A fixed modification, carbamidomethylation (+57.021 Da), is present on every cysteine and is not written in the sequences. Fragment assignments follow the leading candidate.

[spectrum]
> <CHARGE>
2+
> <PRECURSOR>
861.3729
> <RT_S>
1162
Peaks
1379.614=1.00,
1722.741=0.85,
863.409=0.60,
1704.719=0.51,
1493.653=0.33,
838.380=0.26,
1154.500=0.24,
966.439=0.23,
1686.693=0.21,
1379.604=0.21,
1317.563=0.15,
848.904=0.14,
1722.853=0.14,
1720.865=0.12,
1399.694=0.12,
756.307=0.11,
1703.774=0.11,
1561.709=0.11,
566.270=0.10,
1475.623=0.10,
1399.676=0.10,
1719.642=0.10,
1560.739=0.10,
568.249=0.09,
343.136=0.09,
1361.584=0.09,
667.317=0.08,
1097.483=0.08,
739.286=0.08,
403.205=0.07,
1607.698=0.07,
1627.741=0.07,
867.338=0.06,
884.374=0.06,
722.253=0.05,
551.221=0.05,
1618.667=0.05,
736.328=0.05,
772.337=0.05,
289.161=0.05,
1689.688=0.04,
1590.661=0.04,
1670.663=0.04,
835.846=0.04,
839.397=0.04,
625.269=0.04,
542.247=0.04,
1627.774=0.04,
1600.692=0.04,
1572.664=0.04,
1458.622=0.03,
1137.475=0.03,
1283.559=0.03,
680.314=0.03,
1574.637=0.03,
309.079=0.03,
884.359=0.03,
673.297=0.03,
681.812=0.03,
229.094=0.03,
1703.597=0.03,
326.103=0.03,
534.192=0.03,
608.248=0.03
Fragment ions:
mz,ion
289.16,y3 +GGR
403.21,y4 +N
566.27,y5 +Y
667.32,y6 +T
838.38,y8 +GN
966.44,y9 +Q
1097.48,y10 +M
1154.50,y11 +G
1379.61,y13 +PQ
1493.65,y14 +N
1607.70,y15 +N
229.09,b2 +NN
343.14,b3 +N
568.25,b5 +PQ
625.27,b6 +G
756.31,b7 +M
884.37,b8 +Q
1137.48,y11-NH3
1590.66,y15-NH3
551.22,b5-NH3
608.25,b6-NH3
739.29,b7-NH3
867.34,b8-NH3
Putative peptide: NNNPQGMQGNTYNGGR
Match probability: 99%
Alternatives: none close
Mods: none
Molecular formula: C67H104N26O26S
Calculated mass: 1720.7336 Da
Mass error: -1.4 ppm
Bonds covered: 11 of 15
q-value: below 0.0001
Species: Chryseobacterium nematophagum

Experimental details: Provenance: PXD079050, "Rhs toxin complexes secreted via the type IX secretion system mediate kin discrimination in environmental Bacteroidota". Species: Chryseobacterium nematophagum. Sample details: material: culture supernatant (secreted proteins); time: overnight culture; extract: TCA precipitation. Protease for the digest: trypsin. The peptides were measured on timsTOF HT.